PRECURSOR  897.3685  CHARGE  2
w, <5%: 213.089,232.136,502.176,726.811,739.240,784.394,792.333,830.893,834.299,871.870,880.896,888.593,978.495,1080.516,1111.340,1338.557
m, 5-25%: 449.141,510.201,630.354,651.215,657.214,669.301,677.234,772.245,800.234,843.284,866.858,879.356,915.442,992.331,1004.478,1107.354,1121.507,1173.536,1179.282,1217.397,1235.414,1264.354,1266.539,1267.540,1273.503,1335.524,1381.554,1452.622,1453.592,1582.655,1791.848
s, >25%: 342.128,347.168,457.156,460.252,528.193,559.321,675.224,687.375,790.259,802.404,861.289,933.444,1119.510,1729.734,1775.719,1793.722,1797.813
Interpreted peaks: [(232.14, "y2"), (347.17, "y3"), (460.25, "y4"), (559.32, "y5"), (630.35, "y6"), (687.38, "y7"), (802.40, "y8"), (933.44, "y9"), (1004.48, "y10"), (1119.51, "y11"), (1266.54, "y12"), (669.30, "y13²⁺"), (1452.62, "y14"), (726.81, "y14²⁺"), (213.09, "b2"), (342.13, "b3"), (457.16, "b4"), (528.19, "b5"), (675.22, "b6"), (790.26, "b7"), (861.29, "b8"), (992.33, "b9"), (1107.35, "b10"), (1235.41, "b12"), (784.39, "y8-H2O"), (915.44, "y9-H2O"), (657.21, "b6-H2O"), (772.25, "b7-H2O"), (843.28, "b8-H2O"), (1217.40, "b12-H2O"), (1793.72, "precursor")]
Possible sequences:
#1 (+26)-DAEDAM(ox)DAMDGAVLDGR	high, 85%
Calculated mass: 1792.7244 Da
Bond coverage: 14 of 16
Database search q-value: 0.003
Protein: Serine/arginine-rich splicing factor 2 (SRSF2, Q01130)
Protein positions: 67-83
Taxon: Homo sapiens
Precursor neutral mass: 1792.722 Da

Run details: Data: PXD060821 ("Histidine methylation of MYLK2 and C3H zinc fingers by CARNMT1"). Organisms in this study: Caenorhabditis elegans and Homo sapiens. The peptides result from digestion with trypsin. Source instrument: timsTOF Pro.